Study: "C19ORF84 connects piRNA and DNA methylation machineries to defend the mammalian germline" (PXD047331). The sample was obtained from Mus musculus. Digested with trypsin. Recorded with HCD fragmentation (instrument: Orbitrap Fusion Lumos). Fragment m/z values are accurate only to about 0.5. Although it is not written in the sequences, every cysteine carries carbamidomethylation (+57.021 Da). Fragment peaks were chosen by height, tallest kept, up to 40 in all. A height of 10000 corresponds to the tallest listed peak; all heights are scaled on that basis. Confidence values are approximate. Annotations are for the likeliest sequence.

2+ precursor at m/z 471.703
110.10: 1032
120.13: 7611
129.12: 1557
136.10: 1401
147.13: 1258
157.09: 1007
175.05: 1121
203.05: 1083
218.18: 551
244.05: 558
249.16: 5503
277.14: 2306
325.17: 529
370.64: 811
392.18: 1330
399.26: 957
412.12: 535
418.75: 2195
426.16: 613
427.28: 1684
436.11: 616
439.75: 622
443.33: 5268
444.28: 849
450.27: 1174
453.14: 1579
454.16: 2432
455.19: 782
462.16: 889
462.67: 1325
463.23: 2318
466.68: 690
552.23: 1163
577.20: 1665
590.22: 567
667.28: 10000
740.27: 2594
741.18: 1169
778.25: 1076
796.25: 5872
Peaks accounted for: [(147.13, "y1 +K"), (218.18, "y2 +A"), (577.20, "y5 +CQA"), (740.27, "y6 +Y"), (370.64, "y6++"), (203.05, "b2 +SD"), (796.25, "b7"), (129.12, "y1-H2O"), (778.25, "b7-H2O"), (175.05, "a2"), (462.67, "parent-H2O++"), (136.10, "Imm-Y"), (741.18, "y6 iso1")]
Best hit: SDYCQAAK
How sure: probable
Also possible: nothing close
Modifications: only the fixed ones
Molecular formula: C38H59N11O15S
Bonds covered: 4 of 7
Observed mass: 941.391 Da